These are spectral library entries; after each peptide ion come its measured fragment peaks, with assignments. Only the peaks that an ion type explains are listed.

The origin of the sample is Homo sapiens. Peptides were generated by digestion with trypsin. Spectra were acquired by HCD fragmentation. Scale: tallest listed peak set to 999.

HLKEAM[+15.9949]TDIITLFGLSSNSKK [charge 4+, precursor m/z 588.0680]
102.055:81 (Imm-E)
110.071:144 (Imm-H)
120.081:999 (Imm-F)
129.102:412 (y1-H2O)
143.118:101 (internal GL-CO)
147.113:68 (y1)
171.113:61 (internal GL)
187.144:136 (internal IT-CO)
201.123:78 (internal LS)
215.139:123 (internal IT)
382.219:105 (y7 2+)
410.727:101 (y8 2+)
471.720:173 (b8 2+)
484.264:321 (y9 2+)
508.284:64 (b4)
519.256:70 (b9-H2O 2+)
528.263:367 (b9 2+)
540.806:68 (y10 2+)
563.314:181 (y5)
583.568:85 (precursor-H2O 4+)
584.807:163 (b10 2+)
626.323:660 (b11-H2O 2+)
635.330:421 (b11 2+)
650.346:619 (y6)
682.867:202 (b12-H2O 2+)
691.872:123 (b12 2+)
763.429:190 (y7)
793.917:117 (b14 2+)
802.439:62 (y8-H2O)
820.452:766 (y8)
967.521:385 (y9)
Match confidence: 99%